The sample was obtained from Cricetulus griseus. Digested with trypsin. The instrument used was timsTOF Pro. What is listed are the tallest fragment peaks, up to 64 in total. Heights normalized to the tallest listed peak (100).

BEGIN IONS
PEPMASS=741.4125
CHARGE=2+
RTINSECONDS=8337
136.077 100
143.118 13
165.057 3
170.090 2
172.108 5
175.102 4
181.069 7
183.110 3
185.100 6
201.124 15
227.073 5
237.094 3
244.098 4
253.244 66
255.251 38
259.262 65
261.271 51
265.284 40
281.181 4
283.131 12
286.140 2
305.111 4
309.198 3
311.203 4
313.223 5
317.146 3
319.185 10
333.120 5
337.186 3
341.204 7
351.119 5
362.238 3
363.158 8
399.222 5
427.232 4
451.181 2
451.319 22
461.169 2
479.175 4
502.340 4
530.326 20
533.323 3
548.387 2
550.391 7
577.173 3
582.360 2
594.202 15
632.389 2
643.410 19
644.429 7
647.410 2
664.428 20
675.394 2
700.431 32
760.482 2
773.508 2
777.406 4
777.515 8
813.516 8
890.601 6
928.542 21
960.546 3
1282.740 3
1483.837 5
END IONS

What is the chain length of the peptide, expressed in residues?
It has 12 residues.

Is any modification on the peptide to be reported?
Yes, as follows: a TMTpro tag on the N-terminus.

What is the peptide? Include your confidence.
1) [+304.2071]-GPAIGIDLGTTY 0.99

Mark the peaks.
m/z 283.131: y2 +TY
m/z 362.238: b1 +[+304.2071]-G
m/z 530.326: b3 +PA
m/z 643.410: b4 +I
m/z 700.431: b5 +G
m/z 813.516: b6 +I
m/z 928.542: b7 +D
m/z 1282.740: b11-H2O
m/z 286.140: int(GID)
m/z 399.222: int(IGID)
m/z 136.077: imm(Y)

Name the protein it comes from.
Heat shock-related 70 kDa protein 2 (Hspa2, G3H4Z8), residues 5 to 16 (not unique: other genes encoding it, 1).